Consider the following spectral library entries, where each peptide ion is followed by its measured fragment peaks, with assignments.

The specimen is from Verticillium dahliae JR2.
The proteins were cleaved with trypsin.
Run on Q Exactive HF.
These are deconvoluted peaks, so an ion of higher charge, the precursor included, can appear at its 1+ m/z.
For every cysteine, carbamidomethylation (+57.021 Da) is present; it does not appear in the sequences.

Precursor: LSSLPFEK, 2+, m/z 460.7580
> (70.066, 231) imm. P
> (72.081, 88)
> (74.061, 42)
> (84.045, 17) imm. E-H2O
> (84.081, 64) imm. K-NH3
> (86.097, 999) imm. L/I
> (90.498, 12)
> (101.072, 17)
> (102.056, 22) imm. E
> (110.071, 20)
> (116.072, 11)
> (120.081, 82) imm. F
> (125.107, 39)
> (126.475, 12)
> (128.107, 13)
> (129.103, 79) y1-H2O+
> (130.076, 10)
> (130.087, 48) y1-NH3+
> (136.076, 67)
> (141.102, 12)
> (143.119, 13)
> (147.113, 66) y1+
> (155.118, 101)
> (157.059, 11)
> (173.129, 350) a2+
> (174.550, 10)
> (175.119, 60)
> (183.113, 72) b2-H2O+
> (185.092, 40)
> (197.129, 12)
> (197.395, 10)
> (201.124, 189) b2+
> (213.088, 41)
> (217.134, 106) PF-CO internal
> (240.135, 40)
> (245.128, 107) PF internal
> (252.133, 43)
> (258.144, 77) y2-H2O+
> (260.642, 19) y4++
> (270.145, 107) b3-H2O+
> (274.188, 15)
> (276.156, 179) y2+
> (284.175, 10)
> (346.176, 18)
> (374.171, 198) PFE internal
> (381.224, 17)
> (392.184, 15)
> (411.234, 18)
> (423.224, 66) y3+
> (497.344, 12)
> (502.263, 36) y4-H2O+
> (503.278, 15)
> (520.278, 796) y4+
> (520.367, 24)
> (527.331, 15)
> (535.303, 19)
> (633.357, 55) y5+
> (636.672, 11)
> (720.395, 114) y6+
> (807.425, 164) y7+
Match confidence: very high

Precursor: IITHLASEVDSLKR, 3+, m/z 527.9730
> (110.072, 351) imm. H
> (120.081, 186)
> (122.072, 24)
> (127.086, 29)
> (129.103, 585)
> (130.065, 32)
> (130.086, 47)
> (136.076, 252)
> (141.102, 36)
> (143.118, 572)
> (147.113, 105)
> (155.082, 25)
> (157.096, 27)
> (157.134, 52) LA-CO internal
> (158.091, 24) y1-NH3+
> (159.092, 46)
> (167.093, 192)
> (169.097, 26)
> (171.112, 133)
> (173.129, 88) SL-CO internal
> (175.119, 362) y1+
> (178.133, 30)
> (183.151, 29)
> (185.128, 29) LA internal
> (187.108, 31) VD-CO internal
> (187.144, 32) IT-CO internal
> (195.088, 130)
> (197.129, 32) IT-H2O internal
> (199.181, 506) a2+
> (200.139, 26) y3-NH3++
> (201.124, 44) SL internal
> (211.121, 33) TH-CO internal
> (211.143, 29)
> (215.102, 45) VD internal
> (215.139, 36) IT internal
> (222.087, 38)
> (223.156, 100) HL-CO internal
> (224.347, 24)
> (227.175, 133) b2+
> (235.108, 103)
> (239.114, 485) TH internal
> (251.150, 149) HL internal
> (252.109, 91)
> (252.169, 43) y4++
> (270.115, 44)
> (274.103, 29)
> (276.171, 45)
> (286.140, 51)
> (286.189, 25) y2-NH3+
> (303.213, 102) y2+
> (309.682, 26) y5++
> (334.188, 33) ITH-H2O internal
> (341.193, 90)
> (352.198, 331) ITH internal
> (362.184, 24)
> (380.200, 30)
> (383.196, 24)
> (384.150, 35)
> (398.214, 162)
> (416.297, 54) y3+
> (423.234, 98) THLA internal
> (437.287, 40) a4+
> (443.398, 24)
> (447.270, 39) b4-H2O+
> (465.282, 103) b4+
> (492.259, 28)
> (493.277, 29)
> (502.772, 40) y9++
> (503.334, 517) y4+
> (511.296, 134)
> (536.317, 31)
> (558.333, 47)
> (559.316, 45) y10++
> (564.312, 31)
> (578.365, 97) b5+
> (600.341, 39) y5-H2O+
> (601.331, 33) y5-NH3+
> (618.357, 999) y5+
> (621.305, 84)
> (639.313, 47)
> (649.405, 91) b6+
> (678.366, 108) y12++
> (717.426, 408) y6+
> (752.390, 43)
> (760.364, 26)
> (825.414, 28)
> (828.443, 41)
> (846.473, 47) y7+
> (847.469, 228) b8-H2O+
> (865.475, 96) b8+
> (933.500, 303) y8+
> (958.425, 40)
> (986.522, 38) y9-H2O+
> (1004.535, 470) y9+
> (1021.499, 33)
> (1022.489, 46)
> (1030.595, 53)
> (1099.601, 36) y10-H2O+
> (1117.616, 459) y10+
> (1254.678, 152) y11+
Match confidence: high

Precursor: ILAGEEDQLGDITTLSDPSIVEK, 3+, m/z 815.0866
> (183.150, 29)
> (185.092, 55) PS internal
> (187.145, 55)
> (199.181, 199) a2+
> (201.124, 65) LS internal
> (224.474, 28)
> (227.107, 31)
> (227.176, 173) b2+
> (239.095, 38)
> (239.940, 29)
> (276.156, 51) y2+
> (280.166, 34) PSI-H2O internal
> (282.109, 30)
> (285.008, 39)
> (286.139, 45) LGD internal
> (298.176, 114) PSI internal
> (298.211, 47) b3+
> (299.062, 60)
> (311.679, 28)
> (355.070, 171)
> (355.117, 31)
> (369.250, 38)
> (375.224, 134) y3+
> (387.150, 35) AGEE internal
> (482.231, 47)
> (484.274, 41) b5+
> (500.237, 58)
> (526.291, 37) PSIVE internal
> (599.305, 41)
> (613.316, 67) b6+
> (654.378, 36) y6-H2O+
> (672.267, 38)
> (672.394, 999) y6+
> (704.835, 31)
> (717.393, 40)
> (728.352, 53) b7+
> (734.894, 30)
> (743.326, 65)
> (787.417, 233) y7+
> (856.410, 242) b8+
> (874.454, 723) y8+
> (969.484, 186) b9+
> (987.537, 246) y9+
> (1016.570, 34)
> (1028.465, 41)
> (1088.575, 224) y10+
> (1124.521, 35) b11-NH3+
> (1141.535, 439) b11+
> (1189.624, 178) y11+
> (1334.290, 128)
> (1337.661, 37) b13-H2O+
> (1800.045, 31)
> (2247.952, 31)
Match confidence: very high

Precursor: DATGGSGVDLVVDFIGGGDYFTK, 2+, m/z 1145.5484
> (159.076, 34) a2+
> (194.880, 23)
> (244.227, 29)
> (248.160, 97) y2+
> (270.109, 30) b3-H2O+
> (272.124, 29) GVD internal
> (286.068, 22)
> (311.135, 23)
> (330.178, 27)
> (341.488, 23)
> (359.155, 50) SGVD internal
> (371.426, 24)
> (395.227, 115) y3+
> (455.188, 42)
> (459.218, 29)
> (471.181, 107) b6-H2O+
> (484.275, 24)
> (510.195, 42)
> (528.203, 123) b7-H2O+
> (546.218, 47) b7+
> (558.294, 227) y4+
> (574.246, 45)
> (597.230, 32)
> (609.257, 43)
> (617.291, 38) a8+
> (627.272, 116) b8-H2O+
> (645.283, 96) b8+
> (662.284, 31)
> (669.311, 52)
> (673.315, 26) y5+
> (687.327, 42)
> (724.296, 26)
> (730.333, 98) y6+
> (731.352, 26)
> (742.301, 30) b9-H2O+
> (760.313, 97) b9+
> (761.334, 28)
> (787.357, 230) y7+
> (837.362, 31)
> (844.210, 42)
> (844.384, 985) y8+
> (855.378, 96) b10-H2O+
> (873.392, 53) b10+
> (954.433, 37)
> (957.475, 236) y9+
> (972.445, 77) b11+
> (1104.531, 432) y10+
> (1219.562, 684) y11+
> (1300.565, 25)
> (1318.630, 999) y12+
> (1346.770, 31)
> (1347.081, 32)
> (1347.807, 23)
> (1399.684, 25) y13-H2O+
> (1417.700, 559) y13+
> (1530.762, 128) y14+
> (1531.787, 38)
> (1645.805, 577) y15+
> (1647.796, 49)
> (1801.874, 234) y17+
> (1888.881, 24)
> (2318.498, 38)
Match confidence: very high